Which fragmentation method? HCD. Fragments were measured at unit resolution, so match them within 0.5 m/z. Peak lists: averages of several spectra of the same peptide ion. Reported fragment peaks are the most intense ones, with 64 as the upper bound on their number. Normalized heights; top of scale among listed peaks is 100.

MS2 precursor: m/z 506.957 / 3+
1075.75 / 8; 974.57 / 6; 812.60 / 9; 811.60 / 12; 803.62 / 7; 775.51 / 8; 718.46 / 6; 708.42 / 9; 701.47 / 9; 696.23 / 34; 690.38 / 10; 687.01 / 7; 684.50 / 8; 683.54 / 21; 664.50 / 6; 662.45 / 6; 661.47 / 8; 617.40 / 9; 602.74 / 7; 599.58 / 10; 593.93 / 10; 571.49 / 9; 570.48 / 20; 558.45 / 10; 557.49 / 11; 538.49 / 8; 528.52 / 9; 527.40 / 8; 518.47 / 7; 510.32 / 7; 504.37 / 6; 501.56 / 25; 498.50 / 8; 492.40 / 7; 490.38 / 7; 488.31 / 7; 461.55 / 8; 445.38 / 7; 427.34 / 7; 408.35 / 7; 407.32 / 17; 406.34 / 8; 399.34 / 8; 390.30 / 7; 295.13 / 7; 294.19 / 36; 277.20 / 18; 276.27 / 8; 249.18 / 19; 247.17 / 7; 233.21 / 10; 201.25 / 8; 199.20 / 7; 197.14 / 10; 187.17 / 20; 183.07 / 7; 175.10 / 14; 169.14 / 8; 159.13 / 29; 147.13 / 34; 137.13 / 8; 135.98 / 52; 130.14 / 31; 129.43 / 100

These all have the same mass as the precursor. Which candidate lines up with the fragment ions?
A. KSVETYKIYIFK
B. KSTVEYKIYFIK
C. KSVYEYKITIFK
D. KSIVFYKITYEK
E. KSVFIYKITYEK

KSVETYKIYIFK, choice A.

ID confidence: near certain
Identified fragments:
- y1, 147.13
- y2, 294.19
- y3, 407.32
- y4, 570.48
- y5, 683.54
- y6, 811.60
- y6²⁺, 406.34
- y7, 974.57
- y8, 1075.75
- y8²⁺, 538.49
- y11²⁺, 696.23
- b6, 708.42
- y1-NH3, 130.14
- y2-H2O, 276.27
- y2-NH3, 277.20
- y3-NH3, 390.30
- y9-H2O²⁺, 593.93
- b2-NH3, 199.20
- b4-NH3, 427.34
- b5-H2O, 527.40
- b6-H2O, 690.38
- imm(Y), 135.98
- y4 M+1, 571.49
- y5 M+1, 684.50